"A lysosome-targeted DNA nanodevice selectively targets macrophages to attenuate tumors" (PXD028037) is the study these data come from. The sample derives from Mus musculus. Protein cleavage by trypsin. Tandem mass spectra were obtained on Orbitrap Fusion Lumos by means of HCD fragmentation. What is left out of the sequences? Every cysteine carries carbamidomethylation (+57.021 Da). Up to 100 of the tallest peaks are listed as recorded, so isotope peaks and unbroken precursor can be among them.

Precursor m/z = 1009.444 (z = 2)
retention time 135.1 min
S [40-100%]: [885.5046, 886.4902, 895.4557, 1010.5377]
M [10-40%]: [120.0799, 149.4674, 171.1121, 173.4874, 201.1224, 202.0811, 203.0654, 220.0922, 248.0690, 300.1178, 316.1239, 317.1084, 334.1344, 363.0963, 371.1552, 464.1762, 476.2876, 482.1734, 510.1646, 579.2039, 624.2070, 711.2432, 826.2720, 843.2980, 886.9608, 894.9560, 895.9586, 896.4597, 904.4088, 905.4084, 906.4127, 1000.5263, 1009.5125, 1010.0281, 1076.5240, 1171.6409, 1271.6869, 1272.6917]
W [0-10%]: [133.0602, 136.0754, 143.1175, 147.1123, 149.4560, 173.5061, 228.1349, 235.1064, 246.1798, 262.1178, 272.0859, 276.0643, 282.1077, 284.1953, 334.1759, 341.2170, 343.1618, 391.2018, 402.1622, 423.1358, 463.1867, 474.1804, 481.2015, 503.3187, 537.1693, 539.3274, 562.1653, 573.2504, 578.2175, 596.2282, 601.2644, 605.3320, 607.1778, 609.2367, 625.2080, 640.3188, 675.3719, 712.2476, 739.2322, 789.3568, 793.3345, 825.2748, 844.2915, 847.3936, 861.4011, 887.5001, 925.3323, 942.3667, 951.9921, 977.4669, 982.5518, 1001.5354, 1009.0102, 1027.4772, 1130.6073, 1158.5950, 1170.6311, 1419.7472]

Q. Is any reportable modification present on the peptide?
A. The answer is no.

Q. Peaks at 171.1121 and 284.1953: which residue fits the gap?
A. The residue matching the gap of 113.0832 is leucine or isoleucine (L/I), residue mass 113.0841.

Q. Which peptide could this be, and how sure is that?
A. GILGYTEDQVVSCDFNSN - 0.99

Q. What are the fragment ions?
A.
immonium F 120.0799
y1 133.0602
immonium Y 136.0754
a2 143.1175
b2 171.1121
y2-H2O 202.0811
y2-NH3 203.0654
y2 220.0922
b3 284.1953
y3-H2O 316.1239
y3-NH3 317.1084
y3 334.1344
internal LGY 334.1759
b4 341.2170
internal DQV 343.1618
internal SCD 363.0963
y4-H2O 463.1867
y4-NH3 464.1762
internal TEDQ 474.1804
y4 481.2015
internal SCDF 510.1646
y5-H2O 578.2175
y5-NH3 579.2039
y5 596.2282
b6 605.3320
y6-NH3 739.2322
y7-H2O 825.2748
y7-NH3 826.2720
y7 843.2980
y8-NH3 925.3323
y8 942.3667
b10 1076.5240

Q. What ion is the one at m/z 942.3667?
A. The ion at m/z 942.3667 is y8, corresponding to the last 8 residues (VSCDFNSN), charge 1+.

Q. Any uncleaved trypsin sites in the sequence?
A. No.

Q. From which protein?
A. Glyceraldehyde-3-phosphate dehydrogenase (Gapdh, P16858), residues 270 to 287; number of other genes with the same peptide: 4.

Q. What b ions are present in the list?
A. b2, b3, b4, b6 and b10.